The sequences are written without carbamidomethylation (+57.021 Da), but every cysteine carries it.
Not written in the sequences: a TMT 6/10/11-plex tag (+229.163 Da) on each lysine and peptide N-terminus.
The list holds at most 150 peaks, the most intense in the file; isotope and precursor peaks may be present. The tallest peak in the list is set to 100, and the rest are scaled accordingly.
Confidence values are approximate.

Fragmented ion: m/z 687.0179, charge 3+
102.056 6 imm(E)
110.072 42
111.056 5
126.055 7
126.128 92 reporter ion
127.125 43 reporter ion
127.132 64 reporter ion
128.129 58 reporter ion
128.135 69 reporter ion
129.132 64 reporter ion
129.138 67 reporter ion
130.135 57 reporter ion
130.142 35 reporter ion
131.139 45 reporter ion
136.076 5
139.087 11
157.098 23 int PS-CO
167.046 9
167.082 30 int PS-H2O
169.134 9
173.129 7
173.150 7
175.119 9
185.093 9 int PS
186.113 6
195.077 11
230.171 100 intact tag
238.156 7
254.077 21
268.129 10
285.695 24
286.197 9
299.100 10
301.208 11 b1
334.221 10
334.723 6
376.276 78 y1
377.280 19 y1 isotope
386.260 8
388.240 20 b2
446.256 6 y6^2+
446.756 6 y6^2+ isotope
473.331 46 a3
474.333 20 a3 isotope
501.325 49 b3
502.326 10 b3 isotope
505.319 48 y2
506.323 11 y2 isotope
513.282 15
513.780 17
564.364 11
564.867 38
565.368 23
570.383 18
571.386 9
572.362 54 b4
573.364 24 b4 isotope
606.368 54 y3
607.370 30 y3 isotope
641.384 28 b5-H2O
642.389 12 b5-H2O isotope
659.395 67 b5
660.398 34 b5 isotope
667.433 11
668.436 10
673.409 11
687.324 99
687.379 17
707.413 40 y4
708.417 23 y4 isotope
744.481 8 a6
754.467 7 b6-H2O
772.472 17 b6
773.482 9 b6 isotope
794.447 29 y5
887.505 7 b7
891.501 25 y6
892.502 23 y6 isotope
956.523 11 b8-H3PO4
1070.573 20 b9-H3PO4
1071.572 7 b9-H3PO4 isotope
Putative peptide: ASLASLDS[Phospho]NPSTTEK [99%]
Theoretical neutral mass: 2058.0288 Da | Precursor mass error: +1.5 ppm | Matched intensity: 76% | Cleavages seen: 13 of 14 | Source protein: Dedicator of cytokinesis protein 10 (Dock10, Q8BZN6) | Position in protein: 1288-1302 | Species: Mus musculus | Neutral mass: 2058.032 Da | Residues the ladder does not order: S8-N9

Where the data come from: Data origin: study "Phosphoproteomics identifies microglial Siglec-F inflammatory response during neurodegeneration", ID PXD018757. Organism(s): Mus musculus. Digestion enzyme: trypsin. Method used for fragmentation: HCD.